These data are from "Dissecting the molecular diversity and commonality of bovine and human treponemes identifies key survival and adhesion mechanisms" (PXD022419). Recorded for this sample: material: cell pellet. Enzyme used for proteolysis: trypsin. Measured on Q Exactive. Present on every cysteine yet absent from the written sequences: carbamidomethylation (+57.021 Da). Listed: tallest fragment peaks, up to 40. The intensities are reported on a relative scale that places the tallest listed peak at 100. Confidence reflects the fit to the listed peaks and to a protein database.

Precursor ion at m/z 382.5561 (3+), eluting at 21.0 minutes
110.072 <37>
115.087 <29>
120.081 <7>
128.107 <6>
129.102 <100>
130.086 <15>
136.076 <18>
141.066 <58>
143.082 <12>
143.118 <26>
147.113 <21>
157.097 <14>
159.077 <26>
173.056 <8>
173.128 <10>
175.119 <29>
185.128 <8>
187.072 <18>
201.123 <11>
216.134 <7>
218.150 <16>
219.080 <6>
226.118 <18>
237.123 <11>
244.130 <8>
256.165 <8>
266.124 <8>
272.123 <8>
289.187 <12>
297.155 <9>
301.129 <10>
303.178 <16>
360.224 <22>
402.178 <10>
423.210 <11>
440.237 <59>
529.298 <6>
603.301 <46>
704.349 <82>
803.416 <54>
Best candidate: AASKDTVIAAAK, very strong, 99%
Modified residues: none; Calculated mass: 1144.6452 Da; Precursor mass error: +1.1 ppm; Share of listed intensity explained: 29%; Bond coverage: 6 of 11; Precursor neutral mass: 1144.646 Da; Order taken from the database: S3-D5, T6-I8
Annotated peaks:
y1	147.11
y2	218.15
y3	289.19
y4	360.22
b2	143.08
b5^2+	237.12
y1-18	129.10
y1-17	130.09
y2-17	201.12
y11-17^2+	529.30
a2	115.09
Looks chimeric with: ADGVVTYHQR, 3+, precursor 382.53. Ions: y1 175.12, b2 187.07, y2 303.18, y3 440.24, y4 603.30, y5 704.35, y6 803.42